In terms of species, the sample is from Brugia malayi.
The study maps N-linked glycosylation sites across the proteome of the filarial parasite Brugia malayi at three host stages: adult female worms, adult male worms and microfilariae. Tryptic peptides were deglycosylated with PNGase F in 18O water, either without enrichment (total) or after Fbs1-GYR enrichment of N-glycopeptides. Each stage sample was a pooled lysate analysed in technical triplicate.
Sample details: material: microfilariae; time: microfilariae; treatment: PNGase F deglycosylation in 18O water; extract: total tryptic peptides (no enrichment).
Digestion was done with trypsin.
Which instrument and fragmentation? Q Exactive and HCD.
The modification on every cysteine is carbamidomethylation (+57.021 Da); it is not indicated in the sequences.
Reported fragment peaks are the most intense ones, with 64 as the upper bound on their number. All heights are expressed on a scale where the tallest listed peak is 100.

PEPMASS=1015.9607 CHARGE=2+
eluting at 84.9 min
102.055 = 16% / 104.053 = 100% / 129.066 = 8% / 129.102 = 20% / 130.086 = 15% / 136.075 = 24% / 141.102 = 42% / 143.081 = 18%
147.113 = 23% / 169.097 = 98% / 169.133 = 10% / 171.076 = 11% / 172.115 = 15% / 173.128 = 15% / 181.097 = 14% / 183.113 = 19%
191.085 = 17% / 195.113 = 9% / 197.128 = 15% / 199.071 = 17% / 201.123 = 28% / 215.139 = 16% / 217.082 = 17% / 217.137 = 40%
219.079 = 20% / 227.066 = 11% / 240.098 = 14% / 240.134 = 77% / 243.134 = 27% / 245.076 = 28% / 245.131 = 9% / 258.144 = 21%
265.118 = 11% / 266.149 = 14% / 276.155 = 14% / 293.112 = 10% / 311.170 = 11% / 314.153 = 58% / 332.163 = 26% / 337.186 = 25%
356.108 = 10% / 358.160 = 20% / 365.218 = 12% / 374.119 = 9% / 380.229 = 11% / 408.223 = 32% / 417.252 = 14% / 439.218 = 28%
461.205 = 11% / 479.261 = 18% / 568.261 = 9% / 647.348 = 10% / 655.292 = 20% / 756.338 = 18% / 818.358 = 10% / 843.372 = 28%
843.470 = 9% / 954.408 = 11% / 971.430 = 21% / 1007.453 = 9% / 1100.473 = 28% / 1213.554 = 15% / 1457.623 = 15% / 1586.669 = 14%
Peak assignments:
immonium M 104.053
b3-H2O 314.153
int MI-CO 217.137
y7 843.372
y9 1100.473
b2 201.123
int ED 245.076
y3 439.218
int IE 243.134
b3 332.163
immonium Y 136.075
y1 147.113
y8 971.430
y2-H2O 258.144
int IED 358.160
y5 655.292
int SM 219.079
y1-H2O 129.102
b2-H2O 183.113
y6 756.338
int SE 217.082
int SE-H2O 199.071
int SM-CO 191.085
immonium E 102.055
int IE-CO 215.139
a2 173.128
y10 1213.554
y12 1457.623
y1-NH3 130.086
y2 276.155
y13 1586.669
int ED-H2O 227.066
int SMIE 461.205
y8-NH3 954.408
int EY-CO 265.118
b7 818.358
int EDE-H2O 356.108
int EY 293.112
prec-NH3²⁺ 1007.453
int MI 245.131
int EDE 374.119
y4 568.261
Putative peptide: ISMIEDELEQSTSEYEK - 99%
PTMs: none; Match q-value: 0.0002; Measured neutral mass: 2029.907 Da